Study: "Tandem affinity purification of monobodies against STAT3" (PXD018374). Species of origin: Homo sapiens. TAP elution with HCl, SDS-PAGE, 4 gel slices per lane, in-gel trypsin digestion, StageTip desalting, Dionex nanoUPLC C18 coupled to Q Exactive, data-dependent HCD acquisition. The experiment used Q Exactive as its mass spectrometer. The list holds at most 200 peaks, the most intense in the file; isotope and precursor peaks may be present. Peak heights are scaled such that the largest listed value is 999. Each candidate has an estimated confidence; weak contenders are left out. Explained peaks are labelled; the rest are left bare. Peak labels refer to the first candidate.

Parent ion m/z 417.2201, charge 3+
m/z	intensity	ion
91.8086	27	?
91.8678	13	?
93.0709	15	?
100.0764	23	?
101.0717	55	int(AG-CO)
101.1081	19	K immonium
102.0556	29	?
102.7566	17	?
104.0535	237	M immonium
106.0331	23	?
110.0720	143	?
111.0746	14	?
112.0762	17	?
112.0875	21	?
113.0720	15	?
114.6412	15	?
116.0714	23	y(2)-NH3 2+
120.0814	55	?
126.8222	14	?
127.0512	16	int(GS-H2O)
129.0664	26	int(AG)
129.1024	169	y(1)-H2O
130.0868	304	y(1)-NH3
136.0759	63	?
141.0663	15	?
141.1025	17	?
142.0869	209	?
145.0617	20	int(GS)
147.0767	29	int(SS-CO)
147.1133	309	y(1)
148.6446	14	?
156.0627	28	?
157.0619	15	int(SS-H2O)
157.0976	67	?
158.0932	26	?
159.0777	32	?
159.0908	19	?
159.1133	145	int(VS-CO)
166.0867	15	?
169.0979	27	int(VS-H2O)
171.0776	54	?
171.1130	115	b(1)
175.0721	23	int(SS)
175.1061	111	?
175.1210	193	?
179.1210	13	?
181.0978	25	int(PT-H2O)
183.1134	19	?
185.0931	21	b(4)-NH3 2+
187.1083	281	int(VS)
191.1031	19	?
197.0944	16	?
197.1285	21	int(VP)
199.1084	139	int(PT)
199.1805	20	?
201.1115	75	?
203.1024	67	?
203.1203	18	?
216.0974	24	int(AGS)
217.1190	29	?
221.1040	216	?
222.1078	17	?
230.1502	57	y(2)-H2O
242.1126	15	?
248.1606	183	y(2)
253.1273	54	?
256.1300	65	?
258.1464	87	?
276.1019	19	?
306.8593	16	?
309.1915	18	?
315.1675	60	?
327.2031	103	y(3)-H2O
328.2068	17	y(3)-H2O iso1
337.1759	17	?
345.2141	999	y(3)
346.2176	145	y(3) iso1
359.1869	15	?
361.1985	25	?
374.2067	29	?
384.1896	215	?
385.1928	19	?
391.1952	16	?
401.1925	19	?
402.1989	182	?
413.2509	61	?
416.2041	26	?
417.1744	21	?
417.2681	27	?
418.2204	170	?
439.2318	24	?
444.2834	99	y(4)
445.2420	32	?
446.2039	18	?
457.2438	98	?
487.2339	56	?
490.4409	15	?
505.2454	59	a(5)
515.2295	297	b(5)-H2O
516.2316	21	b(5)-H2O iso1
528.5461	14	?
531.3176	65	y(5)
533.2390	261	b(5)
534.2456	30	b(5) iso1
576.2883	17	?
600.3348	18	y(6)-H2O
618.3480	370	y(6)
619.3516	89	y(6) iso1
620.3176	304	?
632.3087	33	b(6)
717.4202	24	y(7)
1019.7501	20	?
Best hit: [Acetyl]-KAGSM[Oxidation]VSSVPTK
Match confidence: 0.85
Could also be: K[Acetyl]AGSM[Oxidation]VSSVPTK 0.15
Formula: C52H92N14O19S; Theoretical neutral mass: 1248.6384 Da; Mass error: +0.1 ppm; Matched intensity: 58%; Cleavages seen: 8 of 11; Observed mass: 1248.638 Da; Stretches of unproven order: A2-M5